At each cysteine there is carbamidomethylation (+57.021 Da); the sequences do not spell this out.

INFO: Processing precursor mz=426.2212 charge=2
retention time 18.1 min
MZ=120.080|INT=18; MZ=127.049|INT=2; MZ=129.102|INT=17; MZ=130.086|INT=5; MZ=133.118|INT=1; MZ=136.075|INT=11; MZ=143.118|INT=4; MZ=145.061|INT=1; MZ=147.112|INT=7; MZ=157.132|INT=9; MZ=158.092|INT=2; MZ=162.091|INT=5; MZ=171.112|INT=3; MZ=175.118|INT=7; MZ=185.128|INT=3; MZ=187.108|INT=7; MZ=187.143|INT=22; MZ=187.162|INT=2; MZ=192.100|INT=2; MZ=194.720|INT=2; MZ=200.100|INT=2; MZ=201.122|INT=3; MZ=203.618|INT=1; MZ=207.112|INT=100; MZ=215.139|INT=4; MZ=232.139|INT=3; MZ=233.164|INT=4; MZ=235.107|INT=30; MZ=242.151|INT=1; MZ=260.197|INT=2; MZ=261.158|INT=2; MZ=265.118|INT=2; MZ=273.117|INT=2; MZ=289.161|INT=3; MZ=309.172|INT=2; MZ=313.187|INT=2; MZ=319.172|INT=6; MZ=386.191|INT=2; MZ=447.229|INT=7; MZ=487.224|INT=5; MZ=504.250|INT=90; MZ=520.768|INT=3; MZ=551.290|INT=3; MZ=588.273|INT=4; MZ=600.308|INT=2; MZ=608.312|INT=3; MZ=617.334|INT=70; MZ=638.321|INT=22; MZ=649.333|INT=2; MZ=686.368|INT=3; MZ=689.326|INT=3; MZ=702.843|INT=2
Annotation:
175.118  y1 +R
232.139  y2 +G
319.172  y3 +S
447.229  y4 +Q
504.250  y5 +G
617.334  y6 +I
309.172  y6++
235.107  b2 +SF
158.092  y1-NH3
487.224  y5-NH3
600.308  y6-NH3
207.112  a2
127.049  int. SG-H2O
143.118  int. IG-CO
145.061  int. SG
171.112  int. IG
233.164  int. FI-CO
261.158  int. FI
273.117  int. GQS
120.080  Imm-F
Candidate: SFIGQSGR
P(correct): 99%
Modifications: none
Molecular formula: C36H58N12O12
Theoretical neutral mass: 850.4297 Da
Error: -2.2 ppm
Explained intensity: 70%
Observed mass: 850.428 Da
Stretches of unproven order: S1-F2

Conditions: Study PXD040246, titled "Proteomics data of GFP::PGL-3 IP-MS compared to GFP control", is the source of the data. Organism(s): Caenorhabditis elegans. Recorded for this sample: material: embryos; treatment: heat stress (26 °C); extract: GFP-Trap immunoprecipitation. The digesting enzyme was trypsin. Recorded with HCD fragmentation (instrument: Orbitrap Exploris 480).